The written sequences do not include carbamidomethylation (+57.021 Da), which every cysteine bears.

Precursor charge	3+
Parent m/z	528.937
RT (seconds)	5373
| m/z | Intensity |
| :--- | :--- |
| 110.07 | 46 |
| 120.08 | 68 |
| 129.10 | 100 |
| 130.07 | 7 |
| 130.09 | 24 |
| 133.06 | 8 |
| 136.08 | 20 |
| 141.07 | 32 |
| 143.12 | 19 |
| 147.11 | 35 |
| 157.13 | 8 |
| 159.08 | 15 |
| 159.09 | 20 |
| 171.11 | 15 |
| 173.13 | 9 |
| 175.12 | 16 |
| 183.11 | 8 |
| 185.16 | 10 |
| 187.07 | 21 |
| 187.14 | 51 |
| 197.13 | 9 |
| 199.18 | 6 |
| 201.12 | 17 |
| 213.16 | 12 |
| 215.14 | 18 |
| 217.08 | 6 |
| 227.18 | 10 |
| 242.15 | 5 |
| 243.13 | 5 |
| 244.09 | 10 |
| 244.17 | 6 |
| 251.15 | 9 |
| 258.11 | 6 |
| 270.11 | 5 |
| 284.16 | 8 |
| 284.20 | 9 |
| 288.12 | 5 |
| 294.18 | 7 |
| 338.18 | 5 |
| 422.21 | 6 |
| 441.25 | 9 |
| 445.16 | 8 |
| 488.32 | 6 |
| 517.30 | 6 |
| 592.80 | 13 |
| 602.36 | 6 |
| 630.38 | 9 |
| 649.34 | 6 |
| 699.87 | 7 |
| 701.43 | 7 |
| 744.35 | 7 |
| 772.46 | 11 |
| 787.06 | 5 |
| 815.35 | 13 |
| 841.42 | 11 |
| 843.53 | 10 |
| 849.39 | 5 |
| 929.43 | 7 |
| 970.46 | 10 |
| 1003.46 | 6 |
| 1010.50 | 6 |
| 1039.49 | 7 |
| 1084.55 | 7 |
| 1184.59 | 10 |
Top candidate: ADTLTLEERDFFK, probability 0.99
Formula: C71H109N17O24 | Calculated monoisotopic mass: 1583.7831 Da | Intensity explained: 39% | Bond coverage: 8 of 12 | Precursor neutral mass: 1583.789 Da
Peak labels: 147.11 -> y1, 294.18 -> y2, 441.25 -> y3, 841.42 -> y6, 970.46 -> y7, 1184.59 -> y9, 592.80 -> y9(2+), 649.34 -> y10(2+), 699.87 -> y11(2+), 187.07 -> b2, 288.12 -> b3, 129.10 -> y1-H2O, 130.09 -> y1-NH3, 270.11 -> b3-H2O, 159.08 -> a2, 120.08 -> F immonium

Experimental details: The sample derives from Dicentrarchus labrax. Recorded for this sample: material: liver; time: 85 days of feeding. Enzyme used for proteolysis: trypsin. The instrument in this experiment was Q Exactive.